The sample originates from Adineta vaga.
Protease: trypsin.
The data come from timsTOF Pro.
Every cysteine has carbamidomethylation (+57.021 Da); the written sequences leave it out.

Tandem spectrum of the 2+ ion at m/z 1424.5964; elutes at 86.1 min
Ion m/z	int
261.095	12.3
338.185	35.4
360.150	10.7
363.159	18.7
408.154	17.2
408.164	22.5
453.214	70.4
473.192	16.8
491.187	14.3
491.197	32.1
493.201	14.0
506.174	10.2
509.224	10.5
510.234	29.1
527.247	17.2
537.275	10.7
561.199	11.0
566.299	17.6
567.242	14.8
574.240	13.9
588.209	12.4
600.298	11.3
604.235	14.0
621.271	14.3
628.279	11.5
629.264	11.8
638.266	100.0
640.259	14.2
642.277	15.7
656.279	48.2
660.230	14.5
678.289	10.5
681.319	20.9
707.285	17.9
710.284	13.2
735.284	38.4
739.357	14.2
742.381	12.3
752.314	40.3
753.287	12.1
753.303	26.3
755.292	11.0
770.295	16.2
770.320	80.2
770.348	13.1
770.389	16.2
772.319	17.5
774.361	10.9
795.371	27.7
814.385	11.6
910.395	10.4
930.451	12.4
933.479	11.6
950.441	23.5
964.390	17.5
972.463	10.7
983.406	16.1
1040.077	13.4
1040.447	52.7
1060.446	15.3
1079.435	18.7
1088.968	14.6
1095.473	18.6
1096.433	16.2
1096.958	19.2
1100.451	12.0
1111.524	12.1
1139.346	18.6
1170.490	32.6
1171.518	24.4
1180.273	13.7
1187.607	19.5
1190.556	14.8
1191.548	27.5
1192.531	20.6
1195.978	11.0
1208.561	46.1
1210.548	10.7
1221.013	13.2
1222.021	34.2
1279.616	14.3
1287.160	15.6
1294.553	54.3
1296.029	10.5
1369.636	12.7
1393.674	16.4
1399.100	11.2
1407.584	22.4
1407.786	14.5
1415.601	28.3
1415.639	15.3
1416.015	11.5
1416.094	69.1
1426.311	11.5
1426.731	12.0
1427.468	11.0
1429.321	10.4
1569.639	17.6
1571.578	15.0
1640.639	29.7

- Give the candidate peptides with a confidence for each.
  #1 EMFTFNPDLIANDDEDADNDIDYR	99%

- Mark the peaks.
  m/z 638.27: b5-18
m/z 770.32: b6
m/z 453.21: y3
m/z 1416.09: precursor-17^2
m/z 1294.55: y22^2
m/z 656.28: b5
m/z 1208.56: b10
m/z 752.31: b6-18
m/z 338.19: y2
m/z 1170.49: y20^2
m/z 491.20: b4-18
m/z 1640.64: y14
m/z 510.23: FTFN internal
m/z 1415.60: precursor-18^2
m/z 795.37: y6
m/z 1191.55: b10-17
m/z 681.32: y5
m/z 1096.96: y19^2
m/z 1079.44: y9-17
m/z 1095.47: b9
m/z 566.30: y4
m/z 964.39: b8-18
m/z 408.15: b3
m/z 1096.43: y9
m/z 1190.56: b10-18
m/z 1279.62: b11
m/z 1221.01: y21^2
m/z 261.10: b2
m/z 753.29: b6-17
m/z 628.28: a5
m/z 910.40: y7

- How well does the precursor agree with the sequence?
  Against the calculated m/z of 1424.5982, the error is -1.2 ppm.

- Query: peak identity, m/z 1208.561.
  The signal at m/z 1208.561 is annotated b10: the first 10 residues (EMFTFNPDLI), charge 1+.

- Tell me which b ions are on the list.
  b2, b3, b5, b6, b9, b10 and b11.